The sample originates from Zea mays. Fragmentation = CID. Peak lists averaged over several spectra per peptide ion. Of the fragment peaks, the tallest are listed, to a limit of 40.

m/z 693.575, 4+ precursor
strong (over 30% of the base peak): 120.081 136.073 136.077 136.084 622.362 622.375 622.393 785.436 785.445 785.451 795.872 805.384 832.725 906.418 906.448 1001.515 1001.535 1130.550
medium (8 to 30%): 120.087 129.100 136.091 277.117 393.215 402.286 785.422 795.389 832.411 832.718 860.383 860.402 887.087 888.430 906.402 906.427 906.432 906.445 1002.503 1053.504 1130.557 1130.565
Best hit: [+42.0106]-AYGDRVTTFEDSEKESEYGYVRK
How sure: good
Modifications: acetylation on the N-terminus | Chemical formula: C121H179N31O44 | Residues whose order the peaks leave open: A1-Y2, G3-T7, D11-K14, S16-E17, G19-Y20, V21-K23
Assignments:
136.077 → imm. Y
622.362 → y5
120.081 → imm. F
1001.515 → y8
1130.550 → y9
805.384 → b7
785.436 → y6
1002.503 → y8 13C
129.100 → y1-H2O
1053.504 → b9
402.286 → y3
795.389 → y13 2+
906.432 → b8
888.430 → b8-H2O
832.411 → y21 3+
393.215 → y6 2+
277.117 → b2